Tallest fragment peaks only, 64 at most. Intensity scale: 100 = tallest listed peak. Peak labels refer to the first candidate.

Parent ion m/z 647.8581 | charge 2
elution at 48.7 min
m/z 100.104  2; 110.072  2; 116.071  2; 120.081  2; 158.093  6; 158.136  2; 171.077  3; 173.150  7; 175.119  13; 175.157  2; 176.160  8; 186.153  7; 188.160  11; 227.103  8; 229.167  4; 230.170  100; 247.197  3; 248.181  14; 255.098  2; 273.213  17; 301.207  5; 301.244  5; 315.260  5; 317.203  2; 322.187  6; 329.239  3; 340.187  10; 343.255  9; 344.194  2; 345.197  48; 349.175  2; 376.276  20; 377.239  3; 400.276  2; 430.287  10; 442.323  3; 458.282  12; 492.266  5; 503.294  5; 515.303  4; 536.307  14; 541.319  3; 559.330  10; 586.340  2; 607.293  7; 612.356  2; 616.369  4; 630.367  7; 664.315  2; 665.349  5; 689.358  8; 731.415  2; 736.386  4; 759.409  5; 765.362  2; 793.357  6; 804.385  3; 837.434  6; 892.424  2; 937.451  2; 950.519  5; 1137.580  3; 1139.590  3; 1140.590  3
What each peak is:
mz,ion
376.28,y1
536.31,y2
665.35,y3
736.39,y4
837.43,y5
950.52,y6
345.20,b1
458.28,b2
559.33,b3
630.37,b4
759.41,b5
541.32,b3-H2O
612.36,b4-H2O
317.20,a1
430.29,a2
731.42,a5
230.17,tag ion
Ranked matches:
1. [TMT6plex]-DITAEC[Carbamidomethyl]K[TMT6plex] (confidence 99%)
Mods: a TMT 6/10/11-plex tag on the N-terminus, carbamidomethylation on C6 and a TMT 6/10/11-plex tag on K7
Chemical formula: C49[13C]8H97N11[15N]2O18S
Calculated monoisotopic mass: 1293.7004 Da
Error: +0.9 ppm
Bond coverage: 6 of 6
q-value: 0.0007
Neutral mass: 1293.702 Da
Order not shown by the fragments: none

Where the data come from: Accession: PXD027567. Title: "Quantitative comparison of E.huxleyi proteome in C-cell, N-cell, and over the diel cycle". Organism: Emiliania huxleyi. The proteins underwent trypsin digestion. Instrument: Q Exactive HF, HCD.